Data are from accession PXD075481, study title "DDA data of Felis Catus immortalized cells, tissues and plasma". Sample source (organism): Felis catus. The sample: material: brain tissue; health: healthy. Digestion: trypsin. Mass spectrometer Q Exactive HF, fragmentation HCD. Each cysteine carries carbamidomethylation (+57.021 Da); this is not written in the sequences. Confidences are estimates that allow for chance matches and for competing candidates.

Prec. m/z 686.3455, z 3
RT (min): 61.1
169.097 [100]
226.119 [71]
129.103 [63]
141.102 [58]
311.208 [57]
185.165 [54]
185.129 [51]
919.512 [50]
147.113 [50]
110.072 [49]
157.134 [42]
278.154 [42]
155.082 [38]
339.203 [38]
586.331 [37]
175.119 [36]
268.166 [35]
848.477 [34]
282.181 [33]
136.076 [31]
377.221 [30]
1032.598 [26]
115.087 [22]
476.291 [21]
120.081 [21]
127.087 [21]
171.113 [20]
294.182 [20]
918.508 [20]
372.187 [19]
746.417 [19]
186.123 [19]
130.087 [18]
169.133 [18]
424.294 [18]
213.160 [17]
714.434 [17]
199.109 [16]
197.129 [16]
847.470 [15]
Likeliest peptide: LVSSPELGHDEFSTQALAR
Chance of being right: 60%
Measured neutral mass: 2056.015 Da
Peak annotations: 110.072 is imm H; 120.081 is imm F; 175.119 is y1+; 185.165 is a2+; 213.160 is b2+; 282.181 is b3-H2O+; 746.417 is y7+
Looks chimeric with: LGPALATGNVVVMK [z=2] - 147.113 is y1+; 171.113 is b2+; 268.166 is b3+; 278.154 is y2+; 339.203 is b4+; 377.221 is y3+; 476.291 is y4+; 847.470 is y8+; 918.508 is y9+